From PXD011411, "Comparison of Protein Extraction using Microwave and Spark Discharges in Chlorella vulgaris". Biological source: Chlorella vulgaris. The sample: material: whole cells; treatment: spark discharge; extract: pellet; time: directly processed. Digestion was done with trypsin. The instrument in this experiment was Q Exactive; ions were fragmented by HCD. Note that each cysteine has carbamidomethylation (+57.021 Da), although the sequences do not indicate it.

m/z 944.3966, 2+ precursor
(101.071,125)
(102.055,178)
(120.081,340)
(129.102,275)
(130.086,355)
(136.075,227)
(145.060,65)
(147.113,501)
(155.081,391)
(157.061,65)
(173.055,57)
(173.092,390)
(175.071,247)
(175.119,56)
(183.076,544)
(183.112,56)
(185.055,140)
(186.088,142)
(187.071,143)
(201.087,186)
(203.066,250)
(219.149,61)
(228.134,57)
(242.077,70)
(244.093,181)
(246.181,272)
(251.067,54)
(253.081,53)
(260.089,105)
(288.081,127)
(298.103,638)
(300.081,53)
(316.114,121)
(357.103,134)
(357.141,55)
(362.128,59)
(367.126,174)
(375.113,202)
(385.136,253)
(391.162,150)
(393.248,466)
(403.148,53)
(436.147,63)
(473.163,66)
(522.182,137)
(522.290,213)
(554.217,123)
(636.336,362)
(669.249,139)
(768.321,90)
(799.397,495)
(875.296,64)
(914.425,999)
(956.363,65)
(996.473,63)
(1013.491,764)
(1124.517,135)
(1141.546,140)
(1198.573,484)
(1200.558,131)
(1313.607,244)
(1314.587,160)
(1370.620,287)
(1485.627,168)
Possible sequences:
1. EADSDGDGQVDYNEFVK 0.99
Modifications: none
Calculated mass: 1886.7806 Da
Error: -1.1 ppm
Share of listed intensity explained: 85%
Cleavages seen: 15 of 16
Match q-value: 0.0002
Protein: Calmodulin (D9Q98_005101, A0A9D4TNT3)
Location: 92-108
Species: Chlorella vulgaris
Order not shown by the fragments: E1-A2
Fragment assignments:
147.113  y1
246.181  y2
393.248  y3
522.290  y4
636.336  y5
799.397  y6
914.425  y7
1013.491  y8
1141.546  y9
1198.573  y10
1313.607  y11
1370.620  y12
1485.627  y13
201.087  b2
316.114  b3
403.148  b4
875.296  b9
129.102  y1-H2O
130.086  y1-NH3
996.473  y8-NH3
1124.517  y9-NH3
183.076  b2-H2O
298.103  b3-H2O
385.136  b4-H2O
956.363  b10-H2O
102.055  a1
173.092  a2
145.060  internal DG-CO
173.055  internal DG
175.071  internal DS-CO
185.055  internal DS-H2O
186.088  internal GQ
187.071  internal AD
203.066  internal DS
228.134  internal QV
242.077  internal SDG-H2O
244.093  internal NE
260.089  internal SDG
288.081  internal DGD
375.113  internal DSDG
391.162  internal NEF
522.182  internal DYNE
101.071  Q immonium
120.081  F immonium
136.075  Y immonium